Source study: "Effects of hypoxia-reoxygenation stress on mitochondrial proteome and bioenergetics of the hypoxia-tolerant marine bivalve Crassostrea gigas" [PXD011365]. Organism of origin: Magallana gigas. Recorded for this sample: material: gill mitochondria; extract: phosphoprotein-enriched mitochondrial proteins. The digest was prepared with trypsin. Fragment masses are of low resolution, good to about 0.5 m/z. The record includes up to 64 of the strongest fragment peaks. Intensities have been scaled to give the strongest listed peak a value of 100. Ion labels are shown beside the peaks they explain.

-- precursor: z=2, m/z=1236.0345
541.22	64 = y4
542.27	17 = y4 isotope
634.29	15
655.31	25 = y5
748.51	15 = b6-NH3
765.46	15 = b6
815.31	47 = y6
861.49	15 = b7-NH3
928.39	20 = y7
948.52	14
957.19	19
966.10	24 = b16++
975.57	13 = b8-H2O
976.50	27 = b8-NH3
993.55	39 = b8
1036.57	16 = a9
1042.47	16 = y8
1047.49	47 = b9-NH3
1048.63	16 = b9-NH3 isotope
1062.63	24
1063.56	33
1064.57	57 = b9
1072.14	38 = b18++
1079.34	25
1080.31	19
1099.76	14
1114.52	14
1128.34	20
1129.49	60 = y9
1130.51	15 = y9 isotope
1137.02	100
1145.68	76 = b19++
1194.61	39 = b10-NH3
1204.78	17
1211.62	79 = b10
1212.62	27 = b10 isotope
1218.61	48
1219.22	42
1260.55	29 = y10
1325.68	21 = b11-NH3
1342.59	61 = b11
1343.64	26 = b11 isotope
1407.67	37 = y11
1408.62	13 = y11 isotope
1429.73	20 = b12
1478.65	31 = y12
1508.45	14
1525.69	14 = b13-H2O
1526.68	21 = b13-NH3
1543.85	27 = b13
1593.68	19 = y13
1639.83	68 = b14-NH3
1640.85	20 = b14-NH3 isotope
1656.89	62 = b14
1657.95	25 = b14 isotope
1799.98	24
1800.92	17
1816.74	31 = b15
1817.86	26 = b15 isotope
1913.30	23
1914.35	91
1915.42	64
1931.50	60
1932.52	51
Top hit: QLHEQELDAFMSNIC(+57.02)NPDFY - firm
Mods: carbamidomethylation on C15
Calculated monoisotopic mass: 2470.0569 Da
Precursor error: -1.0 ppm
Cleavages seen: 13 of 19
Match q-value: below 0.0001
Observed mass: 2470.054 Da
Order not shown by the fragments: Q1-E6, P17-D18